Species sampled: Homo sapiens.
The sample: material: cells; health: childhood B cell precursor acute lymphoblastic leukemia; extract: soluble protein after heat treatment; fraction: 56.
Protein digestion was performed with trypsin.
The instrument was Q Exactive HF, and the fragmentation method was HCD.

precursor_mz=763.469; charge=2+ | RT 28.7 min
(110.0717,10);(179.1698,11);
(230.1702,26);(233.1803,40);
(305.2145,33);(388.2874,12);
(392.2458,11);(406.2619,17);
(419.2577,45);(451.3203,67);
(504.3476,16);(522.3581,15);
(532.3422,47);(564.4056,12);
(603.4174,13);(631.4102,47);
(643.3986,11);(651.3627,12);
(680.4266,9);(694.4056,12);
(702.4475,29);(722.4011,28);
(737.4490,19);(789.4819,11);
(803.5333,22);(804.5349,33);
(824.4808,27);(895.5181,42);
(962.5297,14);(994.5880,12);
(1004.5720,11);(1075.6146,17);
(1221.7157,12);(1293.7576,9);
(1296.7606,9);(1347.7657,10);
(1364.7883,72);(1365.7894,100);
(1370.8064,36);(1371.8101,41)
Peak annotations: 451.32 y1, 522.36 y2, 680.43 y4, 737.45 y5, 824.48 y6, 895.52 y7, 994.59 y8, 419.26 b1, 532.34 b2, 631.41 b3, 702.45 b4, 789.48 b5, 1004.57 b8, 1075.61 b9, 504.35 a2, 603.42 a3, 305.21 cleaved tag
Peptide matches:
1. [+304.2071]-NLVASGGTAK[+304.2071] (90%)
Chemical formula: C54[13C]14H118N14[15N]4O20; Share of listed intensity explained: 45%; Backbone bonds with an ion: 8 of 9; Protein's organism: Homo sapiens; Measured neutral mass: 1524.923 Da